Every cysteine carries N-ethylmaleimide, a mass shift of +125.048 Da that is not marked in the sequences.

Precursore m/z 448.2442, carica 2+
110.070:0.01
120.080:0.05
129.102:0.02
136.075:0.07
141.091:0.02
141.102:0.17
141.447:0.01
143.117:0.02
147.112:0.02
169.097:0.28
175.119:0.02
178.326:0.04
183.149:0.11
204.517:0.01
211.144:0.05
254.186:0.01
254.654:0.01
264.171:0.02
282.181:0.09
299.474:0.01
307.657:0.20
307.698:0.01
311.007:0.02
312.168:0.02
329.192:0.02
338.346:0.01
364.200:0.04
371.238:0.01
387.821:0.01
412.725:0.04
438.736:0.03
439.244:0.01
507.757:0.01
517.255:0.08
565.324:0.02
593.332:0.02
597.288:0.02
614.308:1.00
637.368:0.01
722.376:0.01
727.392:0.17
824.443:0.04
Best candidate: APLPGMGPR (confidence 99%)
PTMs: none | Formula: C39H66N12O10S | Error: -0.8 ppm | Matched intensity: 83% | Bonds covered: 6 of 8 | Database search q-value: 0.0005 | Measured neutral mass: 894.474 Da
Ions assigned:
110.070:0.01 <?>
120.080:0.05 <?>
129.102:0.02 <?>
136.075:0.07 <?>
141.091:0.02 <?>
141.102:0.17 <a2>
141.447:0.01 <?>
143.117:0.02 <?>
147.112:0.02 <?>
169.097:0.28 <b2>
175.119:0.02 <y1>
178.326:0.04 <?>
183.149:0.11 <internal PL-28>
204.517:0.01 <?>
211.144:0.05 <internal PL>
254.186:0.01 <a3>
254.654:0.01 <?>
264.171:0.02 <b3-18>
282.181:0.09 <b3>
299.474:0.01 <?>
307.657:0.20 <y6^2>
307.698:0.01 <?>
311.007:0.02 <?>
312.168:0.02 <y3-17>
329.192:0.02 <y3>
338.346:0.01 <?>
364.200:0.04 <y7^2>
371.238:0.01 <?>
387.821:0.01 <?>
412.725:0.04 <y8^2>
438.736:0.03 <?>
439.244:0.01 <precursor-18^2>
507.757:0.01 <?>
517.255:0.08 <y5>
565.324:0.02 <?>
593.332:0.02 <?>
597.288:0.02 <?>
614.308:1.00 <y6>
637.368:0.01 <?>
722.376:0.01 <?>
727.392:0.17 <y7>
824.443:0.04 <y8>

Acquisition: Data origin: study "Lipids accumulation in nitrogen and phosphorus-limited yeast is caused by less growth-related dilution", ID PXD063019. Species in the dataset: Yarrowia lipolytica and Rhodotorula toruloides. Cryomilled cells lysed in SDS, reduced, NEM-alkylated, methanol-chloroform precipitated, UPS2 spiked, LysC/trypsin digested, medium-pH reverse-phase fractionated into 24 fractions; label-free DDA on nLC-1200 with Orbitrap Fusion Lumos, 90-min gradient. Sample details: strain: IFO0880; material: cells; method: label-free data-dependent acquisition, Orbitrap Fusion Lumos. Proteolysis was carried out with trypsin. Acquired with HCD fragmentation.